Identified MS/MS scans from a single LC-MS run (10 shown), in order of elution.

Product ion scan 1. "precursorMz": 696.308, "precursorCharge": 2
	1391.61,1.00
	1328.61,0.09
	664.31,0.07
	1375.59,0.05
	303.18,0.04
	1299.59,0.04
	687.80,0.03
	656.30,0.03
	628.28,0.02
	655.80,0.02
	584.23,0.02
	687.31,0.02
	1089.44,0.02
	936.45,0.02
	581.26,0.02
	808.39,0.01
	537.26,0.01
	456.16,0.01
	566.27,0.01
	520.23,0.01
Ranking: {"M(ox)NGHQLNYDQR": "90%"}
Calculated monoisotopic mass: 1390.6048 Da
Bonds covered: 5 of 10
Taxon: Saccharomyces cerevisiae
Observed mass: 1390.601 Da
Fragment annotation: 303.18 is y2, 581.26 is y4, 808.39 is y6, 936.45 is y7, 537.26 is y8++, 456.16 is b4, 584.23 is b5, 1089.44 is b9, 520.23 is b5-CH4SO, 664.31 is p-CH4SO++, 687.31 is p-H2O++, 687.80 is p-NH3++, 1391.61 is p

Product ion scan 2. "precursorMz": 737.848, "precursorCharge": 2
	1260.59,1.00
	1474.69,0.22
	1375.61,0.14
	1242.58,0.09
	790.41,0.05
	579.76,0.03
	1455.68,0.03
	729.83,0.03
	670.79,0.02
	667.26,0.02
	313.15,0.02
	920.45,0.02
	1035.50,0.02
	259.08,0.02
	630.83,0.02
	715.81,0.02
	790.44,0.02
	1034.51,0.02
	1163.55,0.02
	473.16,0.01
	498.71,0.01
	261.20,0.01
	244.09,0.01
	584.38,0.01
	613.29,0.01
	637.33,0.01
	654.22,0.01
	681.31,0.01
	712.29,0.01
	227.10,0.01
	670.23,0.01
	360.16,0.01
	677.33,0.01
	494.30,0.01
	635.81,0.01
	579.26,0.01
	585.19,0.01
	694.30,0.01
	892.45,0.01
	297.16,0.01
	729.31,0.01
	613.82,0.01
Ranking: {"VDPENESDESIIK": "90%"}
Calculated monoisotopic mass: 1473.6835 Da
Bonds covered: 5 of 12
Taxon: Saccharomyces cerevisiae
Observed mass: 1473.681 Da
Fragment annotation: 920.45 is y8, 1034.51 is y9, 1163.55 is y10, 1260.59 is y11, 1375.61 is y12, 1242.58 is y11-H2O, 667.26 is b6-NH3, 1474.69 is p

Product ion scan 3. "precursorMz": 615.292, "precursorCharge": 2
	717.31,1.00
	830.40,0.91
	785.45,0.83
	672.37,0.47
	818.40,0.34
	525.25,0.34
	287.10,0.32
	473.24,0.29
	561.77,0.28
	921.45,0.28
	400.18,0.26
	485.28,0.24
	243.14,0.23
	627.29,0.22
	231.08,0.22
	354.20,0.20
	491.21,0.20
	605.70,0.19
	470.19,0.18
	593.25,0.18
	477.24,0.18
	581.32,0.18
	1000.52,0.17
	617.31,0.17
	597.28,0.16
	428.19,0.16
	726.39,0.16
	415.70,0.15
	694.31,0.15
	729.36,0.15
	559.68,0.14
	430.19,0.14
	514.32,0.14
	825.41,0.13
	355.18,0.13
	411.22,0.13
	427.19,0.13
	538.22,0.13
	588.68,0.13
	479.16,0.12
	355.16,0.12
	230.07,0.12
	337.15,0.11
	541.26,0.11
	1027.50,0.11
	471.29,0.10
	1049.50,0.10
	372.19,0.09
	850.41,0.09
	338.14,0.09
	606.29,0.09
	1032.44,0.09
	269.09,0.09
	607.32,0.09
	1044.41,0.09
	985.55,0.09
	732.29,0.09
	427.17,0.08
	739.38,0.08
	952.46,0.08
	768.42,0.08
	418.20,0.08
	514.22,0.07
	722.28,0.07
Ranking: {"DNGLLDESPNR": "99%"}
Calculated monoisotopic mass: 1228.5684 Da
Bonds covered: 5 of 10
Taxon: Saccharomyces cerevisiae
Observed mass: 1228.569 Da
Fragment annotation: 473.24 is y4, 717.31 is y6, 830.40 is y7, 415.70 is y7++, 1000.52 is y9, 230.07 is b2, 287.10 is b3, 400.18 is b4, 269.09 is b3-H2O, 372.19 is a4, 606.29 is p-H2O++

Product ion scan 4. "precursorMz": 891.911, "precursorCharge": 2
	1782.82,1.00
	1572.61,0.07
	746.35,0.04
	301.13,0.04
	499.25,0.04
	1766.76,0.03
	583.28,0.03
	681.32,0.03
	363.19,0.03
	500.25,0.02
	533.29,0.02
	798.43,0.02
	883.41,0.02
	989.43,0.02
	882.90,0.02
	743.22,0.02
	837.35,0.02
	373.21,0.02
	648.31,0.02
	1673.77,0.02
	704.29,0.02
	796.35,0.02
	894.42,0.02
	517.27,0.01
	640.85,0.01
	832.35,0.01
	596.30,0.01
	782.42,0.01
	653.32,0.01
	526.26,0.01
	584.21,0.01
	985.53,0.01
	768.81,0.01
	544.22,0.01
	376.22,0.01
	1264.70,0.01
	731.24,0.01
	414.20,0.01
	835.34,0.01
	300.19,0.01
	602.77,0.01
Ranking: {"HYAGDVTYDIDGITDK": "90%"}
Calculated monoisotopic mass: 1781.8108 Da
Bonds covered: 5 of 15
Taxon: Saccharomyces cerevisiae
Observed mass: 1781.807 Da
Fragment annotation: 363.19 is y3, 533.29 is y5, 648.31 is y6, 301.13 is b2, 544.22 is b5, 882.90 is p-H2O++, 883.41 is p-NH3++, 1782.82 is p

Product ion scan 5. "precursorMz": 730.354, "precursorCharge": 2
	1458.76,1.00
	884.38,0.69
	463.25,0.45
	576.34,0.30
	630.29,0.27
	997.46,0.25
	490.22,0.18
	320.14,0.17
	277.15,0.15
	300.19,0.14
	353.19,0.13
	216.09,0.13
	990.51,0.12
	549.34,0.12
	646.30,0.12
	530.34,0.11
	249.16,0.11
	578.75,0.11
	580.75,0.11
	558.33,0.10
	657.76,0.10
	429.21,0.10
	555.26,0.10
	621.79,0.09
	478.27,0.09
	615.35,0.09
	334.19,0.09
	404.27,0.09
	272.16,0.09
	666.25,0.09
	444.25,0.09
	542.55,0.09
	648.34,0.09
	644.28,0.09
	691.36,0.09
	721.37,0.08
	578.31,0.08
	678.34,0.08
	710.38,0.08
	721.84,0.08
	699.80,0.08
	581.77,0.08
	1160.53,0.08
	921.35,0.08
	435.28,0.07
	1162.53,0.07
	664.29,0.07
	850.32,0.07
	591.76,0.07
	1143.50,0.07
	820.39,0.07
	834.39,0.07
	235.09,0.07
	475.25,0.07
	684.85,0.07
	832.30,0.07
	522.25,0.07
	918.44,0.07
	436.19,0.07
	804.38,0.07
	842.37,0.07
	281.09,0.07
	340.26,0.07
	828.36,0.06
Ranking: {"SIVYLGYSDEASR": "90%"}
Calculated monoisotopic mass: 1458.6991 Da
Bonds covered: 5 of 12
Taxon: Saccharomyces cerevisiae
Observed mass: 1458.693 Da
Fragment annotation: 664.29 is y6, 884.38 is y8, 997.46 is y9, 1160.53 is y10, 630.29 is y11++, 300.19 is b3, 463.25 is b4, 576.34 is b5, 490.22 is y9-H2O++, 1143.50 is y10-NH3, 621.79 is y11-NH3++, 678.34 is y12-NH3++, 558.33 is b5-H2O, 615.35 is b6-H2O, 721.84 is p-NH3++

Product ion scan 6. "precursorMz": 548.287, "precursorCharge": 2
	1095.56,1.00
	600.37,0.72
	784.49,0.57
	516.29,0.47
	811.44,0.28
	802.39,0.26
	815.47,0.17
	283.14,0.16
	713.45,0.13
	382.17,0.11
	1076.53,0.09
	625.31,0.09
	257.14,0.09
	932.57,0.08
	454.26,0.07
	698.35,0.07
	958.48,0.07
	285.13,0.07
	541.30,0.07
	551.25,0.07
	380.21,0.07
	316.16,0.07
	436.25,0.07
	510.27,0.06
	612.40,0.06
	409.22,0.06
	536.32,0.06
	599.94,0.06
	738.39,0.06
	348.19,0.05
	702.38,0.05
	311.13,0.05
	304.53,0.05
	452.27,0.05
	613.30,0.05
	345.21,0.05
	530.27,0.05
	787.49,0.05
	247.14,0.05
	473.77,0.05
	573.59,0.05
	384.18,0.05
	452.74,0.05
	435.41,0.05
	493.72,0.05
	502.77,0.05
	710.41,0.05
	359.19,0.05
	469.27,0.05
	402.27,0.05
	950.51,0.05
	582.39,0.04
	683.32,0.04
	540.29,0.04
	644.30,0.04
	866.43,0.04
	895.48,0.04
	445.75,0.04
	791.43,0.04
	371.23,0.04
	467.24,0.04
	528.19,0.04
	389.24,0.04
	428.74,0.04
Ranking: {"HFLSM(ox)GIFK": "90%"}
Calculated monoisotopic mass: 1094.5583 Da
Bonds covered: 3 of 8
Taxon: Saccharomyces cerevisiae
Observed mass: 1094.559 Da
Fragment annotation: 698.35 is y6, 811.44 is y7, 285.13 is b2, 802.39 is b7, 380.21 is b3-H2O, 467.24 is b4-H2O, 625.31 is b6-CH4SO, 738.39 is b7-CH4SO, 257.14 is a2, 516.29 is p-CH4SO++, 1095.56 is p

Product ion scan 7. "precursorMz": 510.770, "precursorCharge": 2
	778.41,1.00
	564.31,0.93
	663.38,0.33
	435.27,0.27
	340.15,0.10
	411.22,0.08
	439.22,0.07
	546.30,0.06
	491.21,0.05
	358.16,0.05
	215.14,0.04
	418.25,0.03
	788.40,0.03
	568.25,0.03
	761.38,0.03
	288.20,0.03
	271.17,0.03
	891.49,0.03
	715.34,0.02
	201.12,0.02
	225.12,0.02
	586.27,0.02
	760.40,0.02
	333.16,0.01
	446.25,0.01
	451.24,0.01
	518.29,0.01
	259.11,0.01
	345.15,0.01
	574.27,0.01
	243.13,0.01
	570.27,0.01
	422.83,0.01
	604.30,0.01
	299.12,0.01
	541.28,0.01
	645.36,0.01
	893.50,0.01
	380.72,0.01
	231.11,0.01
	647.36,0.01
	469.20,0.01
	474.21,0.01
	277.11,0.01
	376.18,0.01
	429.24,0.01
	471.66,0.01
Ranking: {"EIDVEFIR": "99%"}
Calculated monoisotopic mass: 1019.5288 Da
Bonds covered: 6 of 7
Taxon: Saccharomyces cerevisiae
Observed mass: 1019.525 Da
Fragment annotation: 288.20 is y2, 435.27 is y3, 564.31 is y4, 663.38 is y5, 778.41 is y6, 891.49 is y7, 446.25 is y7++, 243.13 is b2, 358.16 is b3, 586.27 is b5, 271.17 is y2-NH3, 418.25 is y3-NH3, 546.30 is y4-H2O, 645.36 is y5-H2O, 760.40 is y6-H2O, 761.38 is y6-NH3, 225.12 is b2-H2O, 340.15 is b3-H2O, 439.22 is b4-H2O, 568.25 is b5-H2O, 715.34 is b6-H2O, 215.14 is a2, 376.18 is VEF internal, 491.21 is DVEF internal

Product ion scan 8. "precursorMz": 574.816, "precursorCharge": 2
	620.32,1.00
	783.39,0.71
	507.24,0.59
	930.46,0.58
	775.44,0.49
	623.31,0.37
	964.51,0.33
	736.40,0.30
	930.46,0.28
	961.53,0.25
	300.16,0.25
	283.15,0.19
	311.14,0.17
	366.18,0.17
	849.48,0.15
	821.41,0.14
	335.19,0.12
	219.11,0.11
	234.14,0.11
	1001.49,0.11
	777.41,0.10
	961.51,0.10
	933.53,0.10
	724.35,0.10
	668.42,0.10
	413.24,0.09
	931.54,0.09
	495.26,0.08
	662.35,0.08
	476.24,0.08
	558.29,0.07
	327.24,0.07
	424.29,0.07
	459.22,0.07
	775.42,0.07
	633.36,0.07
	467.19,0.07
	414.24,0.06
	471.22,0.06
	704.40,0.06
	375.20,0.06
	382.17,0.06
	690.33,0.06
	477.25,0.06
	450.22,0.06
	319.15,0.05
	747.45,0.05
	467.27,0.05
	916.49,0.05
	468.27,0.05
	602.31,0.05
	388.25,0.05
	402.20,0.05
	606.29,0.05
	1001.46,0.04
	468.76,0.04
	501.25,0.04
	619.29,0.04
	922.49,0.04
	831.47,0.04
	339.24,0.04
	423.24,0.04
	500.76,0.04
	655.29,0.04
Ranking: {"LADILM(ox)EVTK": "90%"}
Calculated monoisotopic mass: 1147.6159 Da
Bonds covered: 4 of 9
Taxon: Saccharomyces cerevisiae
Observed mass: 1147.617 Da
Fragment annotation: 623.31 is y5, 736.40 is y6, 849.48 is y7, 964.51 is y8, 300.16 is b3, 413.24 is b4, 606.29 is y5-NH3, 831.47 is y7-H2O

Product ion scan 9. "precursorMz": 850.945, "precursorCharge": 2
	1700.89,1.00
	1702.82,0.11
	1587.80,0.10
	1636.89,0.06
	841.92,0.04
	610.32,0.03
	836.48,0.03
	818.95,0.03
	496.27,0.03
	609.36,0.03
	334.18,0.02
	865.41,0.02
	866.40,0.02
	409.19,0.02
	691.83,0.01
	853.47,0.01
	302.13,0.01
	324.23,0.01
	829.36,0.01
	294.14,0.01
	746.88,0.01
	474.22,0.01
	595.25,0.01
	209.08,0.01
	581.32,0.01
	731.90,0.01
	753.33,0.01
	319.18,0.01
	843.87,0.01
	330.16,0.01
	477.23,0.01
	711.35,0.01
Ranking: {"IPIGDLNIITQDNM(ox)K": "90%"}
Calculated monoisotopic mass: 1699.8815 Da
Bonds covered: 5 of 14
Taxon: Saccharomyces cerevisiae
Observed mass: 1699.875 Da
Fragment annotation: 865.41 is y7, 1587.80 is y14, 324.23 is b3, 496.27 is b5, 609.36 is b6, 836.48 is b8, 818.95 is p-CH4SO++, 1700.89 is p

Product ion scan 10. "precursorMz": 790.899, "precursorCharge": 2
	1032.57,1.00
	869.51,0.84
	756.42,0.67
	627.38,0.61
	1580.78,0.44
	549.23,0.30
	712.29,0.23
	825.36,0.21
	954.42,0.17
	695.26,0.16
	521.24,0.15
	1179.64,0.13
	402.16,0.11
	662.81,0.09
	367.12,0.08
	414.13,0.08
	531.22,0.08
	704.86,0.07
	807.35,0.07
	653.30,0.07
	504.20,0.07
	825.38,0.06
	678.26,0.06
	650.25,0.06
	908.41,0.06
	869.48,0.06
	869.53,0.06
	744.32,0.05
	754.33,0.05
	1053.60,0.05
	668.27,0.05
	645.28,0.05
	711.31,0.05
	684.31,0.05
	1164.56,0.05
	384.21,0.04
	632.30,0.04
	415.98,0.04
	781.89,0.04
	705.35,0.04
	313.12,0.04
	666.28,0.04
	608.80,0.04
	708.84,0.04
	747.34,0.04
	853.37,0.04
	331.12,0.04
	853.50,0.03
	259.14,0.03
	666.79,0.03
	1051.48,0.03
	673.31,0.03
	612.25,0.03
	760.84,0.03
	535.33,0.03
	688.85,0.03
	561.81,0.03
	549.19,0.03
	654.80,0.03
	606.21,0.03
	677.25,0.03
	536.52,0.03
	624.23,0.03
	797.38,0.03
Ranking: {"ATNDFYLEPLIER": "99%"}
Calculated monoisotopic mass: 1579.7882 Da
Bonds covered: 8 of 12
Taxon: Saccharomyces cerevisiae
Observed mass: 1579.783 Da
Fragment annotation: 627.38 is y5, 756.42 is y6, 869.51 is y7, 1032.57 is y8, 1179.64 is y9, 704.86 is y11++, 402.16 is b4, 549.23 is b5, 712.29 is b6, 825.38 is b7, 954.42 is b8, 1051.48 is b9, 1164.56 is b10, 531.22 is b5-H2O, 695.26 is b6-NH3, 259.14 is a3, 521.24 is a5, 797.38 is a7, 781.89 is p-H2O++, 1580.78 is p

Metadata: The sample comes from Saccharomyces cerevisiae. The digesting enzyme was trypsin. Spectra from timsTOF Pro.